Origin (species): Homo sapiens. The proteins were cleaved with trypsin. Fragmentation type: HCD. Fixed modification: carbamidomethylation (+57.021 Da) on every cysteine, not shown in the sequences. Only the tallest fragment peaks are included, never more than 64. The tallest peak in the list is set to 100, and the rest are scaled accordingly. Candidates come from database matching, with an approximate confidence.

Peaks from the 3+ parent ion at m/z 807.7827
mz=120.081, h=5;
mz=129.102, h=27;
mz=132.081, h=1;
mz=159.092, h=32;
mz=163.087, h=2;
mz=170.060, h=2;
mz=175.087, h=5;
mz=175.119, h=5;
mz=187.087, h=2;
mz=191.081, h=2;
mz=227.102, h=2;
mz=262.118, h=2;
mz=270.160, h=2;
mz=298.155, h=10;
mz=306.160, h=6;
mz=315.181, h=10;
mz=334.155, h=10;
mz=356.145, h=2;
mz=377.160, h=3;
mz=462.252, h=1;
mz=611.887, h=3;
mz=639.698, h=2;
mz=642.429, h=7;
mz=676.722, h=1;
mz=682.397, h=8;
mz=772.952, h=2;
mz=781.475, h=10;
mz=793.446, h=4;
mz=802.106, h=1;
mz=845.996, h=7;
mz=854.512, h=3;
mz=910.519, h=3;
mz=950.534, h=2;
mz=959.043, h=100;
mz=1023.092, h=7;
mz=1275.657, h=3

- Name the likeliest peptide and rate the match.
  [Carbamyl]-FWKPEEPIEVIRPDIAALVR
Posterior probability: 0.99

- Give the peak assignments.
  immonium F (120.081), immonium W (159.092), a1 (163.087), y1 (175.119), b1 (191.081), int PE (227.102), int WK (315.181), int PEE (356.145), b2 (377.160), y11(2+) (611.887), y17(3+) (639.698), y6 (642.429), y18(3+) (682.397), y14(2+) (781.475), parent-NH3(3+) (802.106), y15(2+) (845.996), y8 (854.512), y16(2+) (910.519), y17-NH3(2+) (950.534), y17(2+) (959.043), y18(2+) (1023.092)